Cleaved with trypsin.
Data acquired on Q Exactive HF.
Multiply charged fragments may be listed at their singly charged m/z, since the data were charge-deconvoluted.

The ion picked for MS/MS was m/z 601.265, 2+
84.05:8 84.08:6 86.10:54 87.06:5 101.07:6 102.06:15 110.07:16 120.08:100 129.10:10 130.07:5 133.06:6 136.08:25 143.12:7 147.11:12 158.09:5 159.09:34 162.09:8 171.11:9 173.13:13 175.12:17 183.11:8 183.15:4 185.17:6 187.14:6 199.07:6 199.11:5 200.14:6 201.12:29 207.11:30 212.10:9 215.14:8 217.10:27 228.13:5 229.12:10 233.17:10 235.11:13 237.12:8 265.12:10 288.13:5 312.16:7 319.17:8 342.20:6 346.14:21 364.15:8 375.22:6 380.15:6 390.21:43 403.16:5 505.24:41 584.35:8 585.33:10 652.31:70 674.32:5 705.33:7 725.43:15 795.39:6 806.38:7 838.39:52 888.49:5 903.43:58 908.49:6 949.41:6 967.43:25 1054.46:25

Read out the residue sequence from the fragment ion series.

The precursor at m/z 601.265, charge 2+, has a neutral mass of 1200.515 Da.

y fragments, read from the C-terminus, starting with one water and one proton (19.018):
y1 175.12: +156.10 = R
y3 319.17: +144.05 = a gap consistent with G + S
y4 390.21: +71.04 = A
y5 505.24: +115.03 = D
y6 652.31: +147.07 = F
y7 838.39: +186.08 = W
y8 967.43: +129.04 = E
y9 1054.46: +87.03 = S
Gap from the last y ion to MH+: 147.06 = F

Take a proton (1.007) as the start and read the b series from the N-terminus:
b2 235.11: +234.10 = a gap consistent with A + Y, or F + S, or H + P
b3 364.15: +129.04 = E

What the steps support is FSEWFDA(144.05 Da)R; they leave the rest open.

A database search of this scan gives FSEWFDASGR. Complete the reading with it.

The gap of 144.05 is SG, calculated 144.053.
Total: 1200.520 Da calculated, 1200.515 Da from the precursor.

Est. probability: 0.99
Annotated peaks: 84.05 [imm. E-H2O], 102.06 [imm. E], 120.08 [imm. F], 158.09 [y1-NH3], 159.09 [imm. W], 175.12 [y1], 207.11 [a2], 217.10 [b2-H2O], 235.11 [b2], 319.17 [y3], 346.14 [b3-H2O], 364.15 [b3], 390.21 [y4], 403.16 [internal SEW], 505.24 [y5], 652.31 [y6], 838.39 [y7], 949.41 [y8-H2O], 967.43 [y8], 1054.46 [y9]